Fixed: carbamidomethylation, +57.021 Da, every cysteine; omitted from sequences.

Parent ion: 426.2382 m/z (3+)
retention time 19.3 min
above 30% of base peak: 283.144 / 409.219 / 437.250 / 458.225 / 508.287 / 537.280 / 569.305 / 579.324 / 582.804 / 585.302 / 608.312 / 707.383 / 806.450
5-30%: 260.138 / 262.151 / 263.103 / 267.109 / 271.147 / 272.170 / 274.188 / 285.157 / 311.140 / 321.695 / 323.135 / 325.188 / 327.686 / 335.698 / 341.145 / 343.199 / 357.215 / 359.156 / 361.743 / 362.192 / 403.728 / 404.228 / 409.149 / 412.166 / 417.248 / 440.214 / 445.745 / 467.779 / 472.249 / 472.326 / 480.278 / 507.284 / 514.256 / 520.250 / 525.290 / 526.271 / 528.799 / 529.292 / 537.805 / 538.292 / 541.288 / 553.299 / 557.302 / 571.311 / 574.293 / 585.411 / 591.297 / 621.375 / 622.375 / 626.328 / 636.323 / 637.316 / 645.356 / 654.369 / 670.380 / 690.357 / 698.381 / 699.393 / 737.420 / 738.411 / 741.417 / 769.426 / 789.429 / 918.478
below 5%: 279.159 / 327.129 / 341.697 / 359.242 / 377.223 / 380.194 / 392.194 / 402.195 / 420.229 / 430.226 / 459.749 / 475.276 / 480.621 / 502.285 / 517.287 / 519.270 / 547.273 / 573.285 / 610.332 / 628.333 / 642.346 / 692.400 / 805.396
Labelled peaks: 274.188 = y2 +VR, 437.250 = y3 +Y, 508.287 = y4 +A, 579.324 = y5 +A, 692.400 = y6 +L, 514.256 = b4, 585.302 = b5 +A, 698.381 = b6 +L, 769.426 = b7 +A, 557.302 = a5, 420.229 = precursor-H2O+++
Peptide: VREEALAAYVR (probable)
Modified residues: none; Chemical formula: C56H93N17O17; Intensity explained: 16%; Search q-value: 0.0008; Precursor neutral mass: 1275.693 Da

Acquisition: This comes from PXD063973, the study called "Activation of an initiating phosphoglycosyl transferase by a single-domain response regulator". Species sampled: Myxococcus xanthus DK 1622. Cells grown exponentially in 1% CTT broth; whole-cell SLS lysis, trypsin digest and DIA, or biotin labelling, streptavidin pull-down and on-bead digest with DDA; nanoLC C18, Orbitrap Exploris 480, HCD. Sample details: strain: DK1622 background; material: cells. Enzyme used for proteolysis: trypsin. Instrument = Orbitrap Exploris 480; fragmentation = HCD.